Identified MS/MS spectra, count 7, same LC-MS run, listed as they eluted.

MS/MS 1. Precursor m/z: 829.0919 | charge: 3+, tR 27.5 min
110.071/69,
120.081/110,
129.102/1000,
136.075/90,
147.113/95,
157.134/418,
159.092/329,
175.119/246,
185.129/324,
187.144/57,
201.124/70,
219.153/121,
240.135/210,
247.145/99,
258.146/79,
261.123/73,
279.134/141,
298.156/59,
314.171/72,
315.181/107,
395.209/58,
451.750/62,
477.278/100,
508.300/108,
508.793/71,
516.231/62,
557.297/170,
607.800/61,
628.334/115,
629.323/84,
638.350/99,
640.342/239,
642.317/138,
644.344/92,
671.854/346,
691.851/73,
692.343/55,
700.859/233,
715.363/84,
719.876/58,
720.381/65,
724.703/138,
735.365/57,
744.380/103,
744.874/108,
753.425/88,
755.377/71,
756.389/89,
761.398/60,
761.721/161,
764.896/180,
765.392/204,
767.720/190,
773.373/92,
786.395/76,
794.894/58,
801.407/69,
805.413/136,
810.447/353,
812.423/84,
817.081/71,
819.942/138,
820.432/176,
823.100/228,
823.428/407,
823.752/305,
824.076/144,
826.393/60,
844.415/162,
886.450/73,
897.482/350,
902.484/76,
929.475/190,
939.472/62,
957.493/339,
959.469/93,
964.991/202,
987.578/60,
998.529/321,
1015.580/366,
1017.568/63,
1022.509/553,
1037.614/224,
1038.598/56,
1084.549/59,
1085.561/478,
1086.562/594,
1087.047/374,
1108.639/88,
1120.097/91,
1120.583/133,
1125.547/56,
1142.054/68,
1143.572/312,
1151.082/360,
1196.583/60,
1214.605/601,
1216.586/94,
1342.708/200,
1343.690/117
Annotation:
y1 +R 175.119
y4 +SSK 477.278
y5 +Y 640.342
y6 +I 753.425
y7 +G 810.447
y8 +S 897.482
y9 +T 998.529
y10 +S 1085.561
y11 +E 1214.605
y11++ 607.800
y12 +K 1342.708
y12++ 671.854
y13++ +W 764.896
y16++ +SEL 929.475
y17++ +A 964.991
y18++ +D 1022.509
y19++ +K 1086.562
y19+++ 724.703
y20++ +E 1151.082
y20+++ 767.720
y21+++ +L 805.413
b2 +AL 185.129
b3 +E 314.171
b5 +KD 557.297
b6 +A 628.334
b7 +S 715.363
b8 +E 844.415
b9 +L 957.493
b10 +W 1143.572
b12++ +KE 700.859
b13++ +S 744.380
b14++ +T 794.894
y11-H2O 1196.583
y13-NH3++ 756.389
y14-H2O++ 812.423
y20-H2O++ 1142.054
b8-H2O 826.393
b9-H2O 939.472
b10-H2O 1125.547
b12-H2O++ 691.851
b12-NH3++ 692.343
b13-H2O++ 735.365
b14-NH3++ 786.395
a2 157.134
precursor-H2O+++ 823.100
precursor-NH3+++ 823.428
internal EK-H2O 240.135
internal EK 258.146
internal WK 315.181
imm Y 136.075
imm W 159.092
y13++ M+1 765.392
Rank 1: ALEKDASELWKESTSGIYSSKR, 99%

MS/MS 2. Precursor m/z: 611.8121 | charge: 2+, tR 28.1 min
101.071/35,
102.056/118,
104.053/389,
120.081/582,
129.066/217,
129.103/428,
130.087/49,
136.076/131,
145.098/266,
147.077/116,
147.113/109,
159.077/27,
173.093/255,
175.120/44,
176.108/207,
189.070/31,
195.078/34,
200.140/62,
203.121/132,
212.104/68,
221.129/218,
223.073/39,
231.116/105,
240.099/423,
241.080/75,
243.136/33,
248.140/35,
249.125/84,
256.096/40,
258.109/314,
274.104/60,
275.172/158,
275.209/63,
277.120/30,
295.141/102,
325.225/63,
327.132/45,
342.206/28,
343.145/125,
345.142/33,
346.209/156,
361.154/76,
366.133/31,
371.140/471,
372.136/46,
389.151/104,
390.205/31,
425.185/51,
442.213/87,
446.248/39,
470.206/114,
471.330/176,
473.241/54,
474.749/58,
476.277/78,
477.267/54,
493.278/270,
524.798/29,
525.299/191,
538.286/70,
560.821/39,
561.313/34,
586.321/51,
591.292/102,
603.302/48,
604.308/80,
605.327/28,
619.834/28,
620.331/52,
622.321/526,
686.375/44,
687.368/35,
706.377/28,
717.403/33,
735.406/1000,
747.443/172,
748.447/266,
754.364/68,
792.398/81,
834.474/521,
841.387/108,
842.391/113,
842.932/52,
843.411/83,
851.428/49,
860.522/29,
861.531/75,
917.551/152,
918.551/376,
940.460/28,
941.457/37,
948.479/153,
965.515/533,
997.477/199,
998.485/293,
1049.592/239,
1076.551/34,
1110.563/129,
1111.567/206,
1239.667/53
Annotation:
y1 +K 147.113
y3 +GA 275.172
y4 +A 346.209
y5 +F 493.278
y6 +E 622.321
y7 +I 735.406
y8 +V 834.474
y9 +M 965.515
b2 +EQ 258.109
b3 +M 389.151
y1-H2O 129.103
y1-NH3 130.087
y2-H2O 200.140
y6-H2O 604.308
y9-NH3++ 474.749
y10-NH3 1076.551
y10-H2O++ 538.286
b2-H2O 240.099
b2-NH3 241.080
b3-H2O 371.140
b4-H2O 470.206
a1 102.056
a3 361.154
precursor-NH3++ 603.302
internal AG 129.066
internal MV-CO 203.121
internal MV 231.116
internal IE 243.136
internal EF 277.120
internal VIE 342.206
internal IEF 390.205
internal MVIE 473.241
imm Q 101.071
imm M 104.053
imm F 120.081
Rank 1: EQMVIEFAGAK, 99%
Probably mixed in: FTGDTAKIGVSYDMLGR/3 at m/z 610.98, with y1 175.120, b2 249.125, y5 591.292, y7 841.387, y8 940.460, y9 997.477, y10 1110.563

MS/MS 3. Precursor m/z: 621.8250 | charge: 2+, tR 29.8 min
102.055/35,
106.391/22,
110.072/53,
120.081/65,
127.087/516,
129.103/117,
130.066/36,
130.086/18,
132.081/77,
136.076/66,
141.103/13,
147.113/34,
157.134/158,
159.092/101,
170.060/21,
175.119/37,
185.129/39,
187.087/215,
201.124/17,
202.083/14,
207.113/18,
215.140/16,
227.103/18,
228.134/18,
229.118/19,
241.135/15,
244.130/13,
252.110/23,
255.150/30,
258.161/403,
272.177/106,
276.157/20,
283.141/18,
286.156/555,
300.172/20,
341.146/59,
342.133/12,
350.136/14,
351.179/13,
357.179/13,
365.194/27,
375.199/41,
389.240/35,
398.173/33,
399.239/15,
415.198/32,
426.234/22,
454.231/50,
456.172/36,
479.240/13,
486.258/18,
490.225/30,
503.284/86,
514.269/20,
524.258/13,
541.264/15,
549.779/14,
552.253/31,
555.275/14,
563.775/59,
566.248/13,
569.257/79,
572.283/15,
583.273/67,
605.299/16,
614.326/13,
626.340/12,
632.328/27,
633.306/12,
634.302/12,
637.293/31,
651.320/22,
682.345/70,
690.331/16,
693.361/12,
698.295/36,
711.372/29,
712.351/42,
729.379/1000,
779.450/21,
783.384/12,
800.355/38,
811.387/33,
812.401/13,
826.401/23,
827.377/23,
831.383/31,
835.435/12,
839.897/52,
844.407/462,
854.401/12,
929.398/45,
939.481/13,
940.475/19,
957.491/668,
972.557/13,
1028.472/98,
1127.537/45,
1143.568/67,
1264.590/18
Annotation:
y1 +K 147.113
y2 +E 276.157
y3 +L 389.240
y4 +N 503.284
y5 +E 632.328
y6 +P 729.379
y6++ 365.194
y7 +D 844.407
y8 +I 957.491
y9 +W 1143.568
y9++ 572.283
b2 +VW 286.156
b3 +I 399.239
b4 +D 514.269
b7 +PEN 854.401
y1-H2O 129.103
y1-NH3 130.086
y4-NH3 486.258
y6-H2O 711.372
y6-NH3 712.351
y7-H2O 826.401
y7-NH3 827.377
y8-H2O 939.481
y8-NH3 940.475
y9-NH3++ 563.775
a2 258.161
internal ID-CO 201.124
internal PE 227.103
internal NL 228.134
internal ID 229.118
internal WI-CO 272.177
internal WI 300.172
internal PEN 341.146
internal ENL 357.179
internal WID 415.198
internal PENL 454.231
internal DPEN 456.172
internal PENLE 583.273
imm E 102.055
imm W 159.092
Rank 1: VWIDPENLEK, 99%

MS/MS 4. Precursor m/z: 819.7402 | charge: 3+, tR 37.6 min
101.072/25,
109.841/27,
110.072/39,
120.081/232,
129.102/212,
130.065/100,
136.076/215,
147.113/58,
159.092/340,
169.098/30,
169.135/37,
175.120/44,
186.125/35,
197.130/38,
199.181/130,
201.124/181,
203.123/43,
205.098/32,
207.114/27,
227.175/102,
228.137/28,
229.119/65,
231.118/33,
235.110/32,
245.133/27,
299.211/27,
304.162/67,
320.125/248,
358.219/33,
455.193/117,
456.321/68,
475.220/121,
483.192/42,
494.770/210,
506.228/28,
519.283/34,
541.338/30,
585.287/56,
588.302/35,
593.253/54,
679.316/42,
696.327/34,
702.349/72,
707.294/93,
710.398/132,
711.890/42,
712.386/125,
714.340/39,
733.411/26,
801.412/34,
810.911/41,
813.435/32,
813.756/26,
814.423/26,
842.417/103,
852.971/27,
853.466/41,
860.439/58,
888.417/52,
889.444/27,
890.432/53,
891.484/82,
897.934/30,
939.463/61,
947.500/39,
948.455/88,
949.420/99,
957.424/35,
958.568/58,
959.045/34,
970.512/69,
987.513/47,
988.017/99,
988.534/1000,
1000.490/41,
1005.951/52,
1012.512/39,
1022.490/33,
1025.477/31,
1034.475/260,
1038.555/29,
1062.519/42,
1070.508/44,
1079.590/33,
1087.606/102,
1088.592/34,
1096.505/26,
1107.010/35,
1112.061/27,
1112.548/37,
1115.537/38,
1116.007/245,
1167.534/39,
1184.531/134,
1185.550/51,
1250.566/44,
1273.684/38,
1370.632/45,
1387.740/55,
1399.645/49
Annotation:
y1 +K 147.113
y4 +DEK 519.283
y6 +TL 733.411
y8 +AS 891.484
y9 +P 988.534
y9++ 494.770
y10 +V 1087.606
y11 +W 1273.684
y12 +N 1387.740
y17++ 988.017
b2 +FG 205.098
b3 +D 320.125
b4 +Y 483.192
b6 +PV 679.316
b10 1184.531
b11 +W 1370.632
y1-H2O 129.102
y9-H2O 970.512
a4 455.193
internal DYPV 475.220
internal YDIN 506.228
internal PASTLD 585.287
internal PVYDI 588.302
internal PVYDIN 702.349
imm F 120.081
imm Y 136.076
imm W 159.092
Rank 1: FGDYPVYDINWVPASTLDEKK, 99%

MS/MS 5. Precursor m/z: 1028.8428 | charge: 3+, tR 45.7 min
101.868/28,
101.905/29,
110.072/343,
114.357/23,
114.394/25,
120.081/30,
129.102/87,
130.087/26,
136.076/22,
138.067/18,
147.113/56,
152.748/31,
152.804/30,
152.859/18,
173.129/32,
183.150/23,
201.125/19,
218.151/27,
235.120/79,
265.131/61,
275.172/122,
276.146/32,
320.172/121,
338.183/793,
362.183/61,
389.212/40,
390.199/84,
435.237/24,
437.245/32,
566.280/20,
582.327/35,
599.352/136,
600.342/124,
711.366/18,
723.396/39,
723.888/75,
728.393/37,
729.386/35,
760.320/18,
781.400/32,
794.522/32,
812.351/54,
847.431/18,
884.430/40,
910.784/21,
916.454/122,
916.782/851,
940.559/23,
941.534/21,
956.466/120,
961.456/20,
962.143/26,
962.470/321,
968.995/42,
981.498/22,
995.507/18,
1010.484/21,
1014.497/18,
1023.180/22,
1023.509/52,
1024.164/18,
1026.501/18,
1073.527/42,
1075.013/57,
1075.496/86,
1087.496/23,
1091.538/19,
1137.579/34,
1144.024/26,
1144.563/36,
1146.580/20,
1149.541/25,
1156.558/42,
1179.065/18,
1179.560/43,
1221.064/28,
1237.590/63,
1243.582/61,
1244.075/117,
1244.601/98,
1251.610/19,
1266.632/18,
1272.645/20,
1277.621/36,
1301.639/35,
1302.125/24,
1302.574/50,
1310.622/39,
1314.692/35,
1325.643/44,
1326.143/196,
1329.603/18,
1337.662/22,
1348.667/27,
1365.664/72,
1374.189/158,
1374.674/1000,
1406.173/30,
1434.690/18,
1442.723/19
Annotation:
y1 +K 147.113
y2 +A 218.151
y3 +G 275.172
y4 +N 389.212
y6 +PL 599.352
y7 +E 728.393
y9 +LV 940.559
y13++ 723.396
y19++ 1091.538
y23++ 1325.643
y24++ +P 1374.189
y24+++ 916.454
y25++ +H 1442.723
b2 +TV 201.125
b3 +H 338.183
b4 +P 435.237
b10 1149.541
b20++ 1179.065
b21++ +E 1243.582
b23++ +PL 1348.667
y1-H2O 129.102
y1-NH3 130.087
y6-NH3 582.327
y7-NH3 711.366
y24-NH3++ 1365.664
b3-H2O 320.172
a2 173.129
precursor-NH3+++ 1023.180
internal PPLE 437.245
internal PPLEE 566.280
imm H 110.072
imm F 120.081
imm Y 136.076
precursor-NH3+++ M+1 1023.509
b20++ M+1 1179.560
b21++ M+1 1244.075
Rank 1: TVHPPLEEMDFVEDYARDLVEPLNGAK, 99%

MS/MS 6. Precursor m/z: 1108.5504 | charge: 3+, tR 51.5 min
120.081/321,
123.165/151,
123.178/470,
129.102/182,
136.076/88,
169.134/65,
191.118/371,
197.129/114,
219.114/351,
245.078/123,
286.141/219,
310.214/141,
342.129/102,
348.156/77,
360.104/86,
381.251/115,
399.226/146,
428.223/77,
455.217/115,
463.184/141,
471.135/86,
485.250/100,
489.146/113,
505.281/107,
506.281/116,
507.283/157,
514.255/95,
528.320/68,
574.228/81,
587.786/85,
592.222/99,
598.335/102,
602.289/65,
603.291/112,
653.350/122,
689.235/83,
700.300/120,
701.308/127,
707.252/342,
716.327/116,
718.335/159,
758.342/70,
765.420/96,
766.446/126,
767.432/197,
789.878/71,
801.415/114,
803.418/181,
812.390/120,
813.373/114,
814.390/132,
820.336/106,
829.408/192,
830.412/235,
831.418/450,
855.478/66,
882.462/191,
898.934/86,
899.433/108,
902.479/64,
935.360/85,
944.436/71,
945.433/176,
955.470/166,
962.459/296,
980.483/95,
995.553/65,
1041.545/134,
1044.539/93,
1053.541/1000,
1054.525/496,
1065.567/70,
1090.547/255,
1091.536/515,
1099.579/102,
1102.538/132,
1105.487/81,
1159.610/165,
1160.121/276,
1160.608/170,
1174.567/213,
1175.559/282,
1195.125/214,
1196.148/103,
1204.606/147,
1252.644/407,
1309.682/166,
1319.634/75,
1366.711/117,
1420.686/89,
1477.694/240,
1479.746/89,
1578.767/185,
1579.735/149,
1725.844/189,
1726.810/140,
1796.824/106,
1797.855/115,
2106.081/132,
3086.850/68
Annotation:
y3 +FYR 485.250
y4 +I 598.335
y6 +KE 855.478
y8 +GE 1041.545
y9 +Y 1204.606
y10 +D 1319.634
y11 +T 1420.686
y12 +G 1477.694
y13 +T 1578.767
y13++ 789.878
y14 +F 1725.844
y15 +A 1796.824
y15++ 898.934
y16++ +L 955.470
y18 +PV 2106.081
y18++ 1053.541
y20++ +VL 1159.610
y21++ +A 1195.125
y22++ +D 1252.644
y24++ +DI 1366.711
b2 +AF 219.114
b3 +E 348.156
b4 +D 463.184
b5 +E 592.222
b6 +D 707.252
b7 +I 820.336
b8 +D 935.360
b10 +AV 1105.487
y18-H2O++ 1044.539
y26-H2O++ 1479.746
b6-H2O 689.235
a2 191.118
precursor-H2O+++ 1102.538
internal DAV 286.141
internal VLP 310.214
internal DED 360.104
internal AVLP 381.251
internal IDAV 399.226
internal EDED 489.146
internal PVLAF 528.320
imm F 120.081
imm Y 136.076
y15++ M+1 899.433
y20++ M+1 1160.121
Rank 1: AFEDEDIDAVLPVLAFTGTDYGEKEIFYR, 90%

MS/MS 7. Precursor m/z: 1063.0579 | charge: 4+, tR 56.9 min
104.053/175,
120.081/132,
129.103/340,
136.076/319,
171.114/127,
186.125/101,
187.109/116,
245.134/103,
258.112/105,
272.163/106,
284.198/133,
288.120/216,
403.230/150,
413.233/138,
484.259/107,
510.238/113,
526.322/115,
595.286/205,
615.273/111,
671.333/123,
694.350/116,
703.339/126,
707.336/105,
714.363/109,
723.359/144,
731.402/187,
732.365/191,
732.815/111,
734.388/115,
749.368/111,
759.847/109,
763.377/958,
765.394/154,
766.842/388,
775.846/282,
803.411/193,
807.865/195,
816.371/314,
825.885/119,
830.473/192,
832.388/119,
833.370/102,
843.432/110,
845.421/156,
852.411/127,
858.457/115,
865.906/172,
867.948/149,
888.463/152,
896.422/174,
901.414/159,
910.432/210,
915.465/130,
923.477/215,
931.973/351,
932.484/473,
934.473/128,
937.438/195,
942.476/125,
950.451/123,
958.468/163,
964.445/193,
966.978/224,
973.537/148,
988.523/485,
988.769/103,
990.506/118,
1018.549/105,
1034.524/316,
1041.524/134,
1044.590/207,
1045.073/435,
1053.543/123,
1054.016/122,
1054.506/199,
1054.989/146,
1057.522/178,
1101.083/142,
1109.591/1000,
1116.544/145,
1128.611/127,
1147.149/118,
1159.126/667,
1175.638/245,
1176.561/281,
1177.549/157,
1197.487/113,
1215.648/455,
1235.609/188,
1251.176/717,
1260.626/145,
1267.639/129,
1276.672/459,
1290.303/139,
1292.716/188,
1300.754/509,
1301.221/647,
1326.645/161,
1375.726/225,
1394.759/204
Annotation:
y4 403.230
y7 +AEE 732.365
y8 +I 845.421
y9 +K 973.537
y11 +TT 1175.638
y12 +T 1276.672
y13 +V 1375.726
y16++ +EMV 867.948
y17++ +Q 931.973
y18++ +L 988.523
y19++ +I 1045.073
y20++ +E 1109.591
y21++ +V 1159.126
y22++ +L 1215.648
y23++ +A 1251.176
b2 +IM 245.134
b7 832.388
b10 +MNV 1176.561
b14++ 775.846
b17++ +VVA 910.432
b18++ +L 966.978
y1-H2O 129.103
y3-NH3 272.163
y17-NH3++ 923.477
y20-NH3++ 1101.083
b4-H2O 484.259
b14-H2O++ 766.842
b15-H2O++ 816.371
b16-H2O++ 865.906
b17-H2O++ 901.414
b18-NH3++ 958.468
internal VA 171.114
internal VS 187.109
internal VAL 284.198
internal SAE 288.120
imm M 104.053
Rank 1: IMKENTDMNVSAESVVALVEILQEMVVTTTKIAEENAAK, 90%

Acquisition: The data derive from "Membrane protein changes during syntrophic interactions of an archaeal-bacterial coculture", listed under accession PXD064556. The study's record names Nitratidesulfovibrio vulgaris str. Hildenborough and Methanococcus maripaludis S2. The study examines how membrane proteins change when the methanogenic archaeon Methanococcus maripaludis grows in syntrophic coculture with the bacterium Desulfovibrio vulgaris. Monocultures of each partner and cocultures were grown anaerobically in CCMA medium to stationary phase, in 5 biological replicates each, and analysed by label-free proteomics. Experimental condition: treatment: monoculture; material: whole cells; medium: CCMA medium, anaerobic, 37 °C; time: stationary phase. Digestion enzyme: trypsin. Measured on Orbitrap Exploris 480 (HCD).